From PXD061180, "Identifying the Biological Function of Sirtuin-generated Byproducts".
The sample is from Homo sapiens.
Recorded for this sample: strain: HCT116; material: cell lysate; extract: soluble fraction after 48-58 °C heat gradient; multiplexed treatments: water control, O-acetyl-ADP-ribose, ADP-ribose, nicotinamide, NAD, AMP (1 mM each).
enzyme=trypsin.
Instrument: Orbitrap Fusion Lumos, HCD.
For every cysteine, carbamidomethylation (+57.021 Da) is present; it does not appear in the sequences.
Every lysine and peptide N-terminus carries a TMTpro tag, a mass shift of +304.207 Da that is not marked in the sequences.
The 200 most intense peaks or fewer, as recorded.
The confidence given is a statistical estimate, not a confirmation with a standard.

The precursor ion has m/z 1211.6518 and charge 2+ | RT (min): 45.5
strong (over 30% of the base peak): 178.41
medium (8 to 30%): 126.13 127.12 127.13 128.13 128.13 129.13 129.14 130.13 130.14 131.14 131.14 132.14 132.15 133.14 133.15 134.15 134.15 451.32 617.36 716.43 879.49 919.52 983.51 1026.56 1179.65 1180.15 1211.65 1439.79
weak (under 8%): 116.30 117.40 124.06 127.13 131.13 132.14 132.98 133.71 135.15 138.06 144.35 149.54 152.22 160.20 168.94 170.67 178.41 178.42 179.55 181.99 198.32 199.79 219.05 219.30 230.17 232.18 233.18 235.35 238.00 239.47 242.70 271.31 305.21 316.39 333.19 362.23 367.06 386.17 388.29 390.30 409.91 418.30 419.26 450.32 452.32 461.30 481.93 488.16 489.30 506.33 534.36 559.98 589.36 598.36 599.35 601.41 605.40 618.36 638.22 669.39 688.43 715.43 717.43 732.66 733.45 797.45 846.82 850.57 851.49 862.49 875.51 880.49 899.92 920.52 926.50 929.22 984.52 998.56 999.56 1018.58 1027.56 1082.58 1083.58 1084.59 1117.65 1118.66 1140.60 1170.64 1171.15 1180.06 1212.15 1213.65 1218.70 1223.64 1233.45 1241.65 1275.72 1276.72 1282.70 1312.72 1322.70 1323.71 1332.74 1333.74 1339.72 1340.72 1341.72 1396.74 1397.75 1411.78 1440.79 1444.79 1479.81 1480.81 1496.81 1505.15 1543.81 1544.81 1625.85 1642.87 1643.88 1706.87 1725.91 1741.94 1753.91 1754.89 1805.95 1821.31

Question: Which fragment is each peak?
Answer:
451.32	y1
598.36	y2
669.39	y3
797.45	y4
926.50	y5
983.51	y6
1082.58	y7
1282.70	y9
1339.72	y10
1396.74	y11
1543.81	y12
1706.87	y13
1805.95	y14
489.30	b2
617.36	b3
716.43	b4
879.49	b5
1026.56	b6
1083.58	b7
1140.60	b8
1241.65	b9
1340.72	b10
1439.79	b11
1496.81	b12
1625.85	b13
1753.91	b14
534.36	y2-CH4SO
605.40	y3-CH4SO
733.45	y4-CH4SO
862.49	y5-CH4SO
919.52	y6-CH4SO
1018.58	y7-CH4SO
1117.65	y8-CH4SO
1218.70	y9-CH4SO
1275.72	y10-CH4SO
1332.74	y11-CH4SO
1479.81	y12-CH4SO
1642.87	y13-CH4SO
1741.94	y14-CH4SO
599.35	b3-H2O
1223.64	b9-H2O
1322.70	b10-H2O
461.30	a2
589.36	a3
688.43	a4
851.49	a5
998.56	a6
1213.65	a9
1312.72	a10
1411.78	a11
1725.91	a14
1179.65	precursor-CH4SO++
1211.65	precursor++
386.17	int(GEQA)
305.21	tag ion
126.13	tag reporter
127.12	tag reporter
127.13	tag reporter
127.13	tag reporter
128.13	tag reporter
128.13	tag reporter
129.13	tag reporter
129.14	tag reporter
130.13	tag reporter
130.14	tag reporter
131.14	tag reporter
131.14	tag reporter
132.14	tag reporter
132.14	tag reporter
132.15	tag reporter
133.14	tag reporter
133.15	tag reporter
134.15	tag reporter
134.15	tag reporter
135.15	tag reporter
452.32	y1 iso1
618.36	b3 iso1
717.43	b4 iso1
880.49	b5 iso1
920.52	y6-CH4SO iso1
984.52	y6 iso1
999.56	a6 iso1
1027.56	b6 iso1
1084.59	b7 iso1
1118.66	y8-CH4SO iso1
1180.15	precursor-CH4SO++ iso1
1212.15	precursor++ iso1
1276.72	y10-CH4SO iso1
1323.71	b10-H2O iso1
1333.74	y11-CH4SO iso1
1341.72	b10 iso1
1397.75	y11 iso1
1440.79	b11 iso1
1480.81	y12-CH4SO iso1
1544.81	y12 iso1
1643.88	y13-CH4SO iso1
1754.89	b14 iso1

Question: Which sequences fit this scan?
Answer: PSQVYFGGTVVGEQAM(+15.99)K
Match probability: 0.99

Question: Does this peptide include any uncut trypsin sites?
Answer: No missed sites.

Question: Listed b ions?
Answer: b2, b3, b4, b5, b6, b7, b8, b9, b10, b11, b12, b13 and b14.

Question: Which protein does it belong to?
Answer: Integrin alpha-6 (ITGA6, P23229), residues 844 to 860.

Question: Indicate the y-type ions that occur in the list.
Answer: y1, y2, y3, y4, y5, y6, y7, y9, y10, y11, y12, y13 and y14.